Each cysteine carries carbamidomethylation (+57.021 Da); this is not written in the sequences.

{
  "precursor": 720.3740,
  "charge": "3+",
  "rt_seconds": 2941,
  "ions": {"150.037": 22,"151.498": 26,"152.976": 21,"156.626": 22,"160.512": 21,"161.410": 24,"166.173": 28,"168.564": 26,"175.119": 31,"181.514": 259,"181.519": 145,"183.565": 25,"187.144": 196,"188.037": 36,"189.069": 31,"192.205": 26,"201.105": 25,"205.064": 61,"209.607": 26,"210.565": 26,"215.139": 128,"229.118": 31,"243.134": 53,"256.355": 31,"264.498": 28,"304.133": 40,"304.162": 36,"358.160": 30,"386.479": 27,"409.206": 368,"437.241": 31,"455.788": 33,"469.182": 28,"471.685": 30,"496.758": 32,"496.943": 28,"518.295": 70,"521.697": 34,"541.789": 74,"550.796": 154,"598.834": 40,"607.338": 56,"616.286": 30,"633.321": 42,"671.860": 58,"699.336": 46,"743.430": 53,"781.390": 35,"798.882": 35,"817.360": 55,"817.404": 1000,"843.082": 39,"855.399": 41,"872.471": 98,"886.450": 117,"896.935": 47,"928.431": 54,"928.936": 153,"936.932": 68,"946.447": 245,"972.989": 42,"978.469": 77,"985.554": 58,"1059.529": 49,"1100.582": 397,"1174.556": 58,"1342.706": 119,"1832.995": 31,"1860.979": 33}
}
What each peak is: 175.119: y1; 187.144: a2; 215.139: b2; 229.118: int. ID; 243.134: int. EI; 304.162: y2; 358.160: int. EID; 409.206: y7^2+; 518.295: y4; 541.789: b10-H2O^2+; 550.796: b10^2+; 607.338: b11^2+; 633.321: y5; 671.860: b12^2+; 743.430: b7; 817.404: y7; 872.471: b8; 928.431: y8-H2O; 946.447: y8; 972.989: y17^2+; 985.554: b9; 1059.529: y9; 1100.582: b10; 1174.556: y10; 1342.706: b12
Candidates:
1. TLTGKEIEIDIEPSDTIER 99%
Mass error: -0.2 ppm
Share of listed intensity explained: 63%
Cleavages seen: 11 of 18
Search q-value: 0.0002
Observed mass: 2158.100 Da
Residues the ladder does not order: T1-L2, T3-I7, P13-S14, T16-I17

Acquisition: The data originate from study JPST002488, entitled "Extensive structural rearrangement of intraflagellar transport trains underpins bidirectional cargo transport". Biological source: Chlamydomonas reinhardtii. The sample: strain: CC-4422 (dhc1b-3, mt+); genotype: dhc1b-3 temperature-sensitive dynein-2 heavy chain mutant; material: cilia; treatment: 34 °C for 10 hours, in situ DSSO cross-linking; medium: Tris-acetate-phosphate (TAP); extract: DSSO cross-linked peptides, size exclusion chromatography fraction; fraction: SEC C4. The sample was digested using trypsin. Measured on Orbitrap Eclipse.